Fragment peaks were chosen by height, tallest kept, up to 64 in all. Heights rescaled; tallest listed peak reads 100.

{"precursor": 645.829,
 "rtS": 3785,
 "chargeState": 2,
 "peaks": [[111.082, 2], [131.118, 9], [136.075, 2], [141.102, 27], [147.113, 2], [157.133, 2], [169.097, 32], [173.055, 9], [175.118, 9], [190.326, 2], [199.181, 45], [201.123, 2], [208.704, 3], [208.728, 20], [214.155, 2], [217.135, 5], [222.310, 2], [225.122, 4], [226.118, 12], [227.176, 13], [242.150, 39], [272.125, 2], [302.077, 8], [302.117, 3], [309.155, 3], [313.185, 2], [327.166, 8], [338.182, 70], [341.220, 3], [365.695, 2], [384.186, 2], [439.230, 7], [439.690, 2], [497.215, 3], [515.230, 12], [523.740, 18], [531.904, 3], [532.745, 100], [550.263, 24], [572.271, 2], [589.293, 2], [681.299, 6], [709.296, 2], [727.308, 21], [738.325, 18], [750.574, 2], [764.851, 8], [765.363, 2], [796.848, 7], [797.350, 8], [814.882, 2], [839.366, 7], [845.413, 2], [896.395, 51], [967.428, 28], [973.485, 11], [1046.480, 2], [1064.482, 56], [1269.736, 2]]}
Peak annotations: [(175.118, "y1"), (338.182, "y2"), (550.263, "y4"), (681.299, "y5"), (738.325, "y6"), (839.366, "y7"), (896.395, "y8"), (967.428, "y9"), (1064.482, "y10"), (532.745, "y10(2+)"), (589.293, "y11(2+)"), (227.176, "b2"), (439.690, "y8-H2O(2+)"), (1046.480, "y10-H2O"), (523.740, "y10-H2O(2+)"), (199.181, "a2"), (141.102, "internal PA-CO"), (169.097, "internal PA"), (226.118, "internal PAG"), (327.166, "internal PAGT"), (384.186, "internal PAGTG"), (515.230, "internal PAGTGM"), (136.075, "imm(Y)")]
Proposed peptide: IIPAGTGMPDYR
Probability correct: 0.99
Mods: none
Share of listed intensity explained: 73%
Bonds covered: 10 of 11
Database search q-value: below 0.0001
Source protein: DNA-directed RNA polymerase subunit beta' (rpoC, A0A3Q8CS41)
Observed mass: 1289.643 Da

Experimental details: Sample conditions: organism: Liquorilactobacillus hordei; strain: TMW 1.1822; material: whole culture cells; treatment: none (single culture); time: 10 hour; medium: water kefir medium. Digest: trypsin. Tandem mass spectra were obtained on Q Exactive HF by means of HCD fragmentation.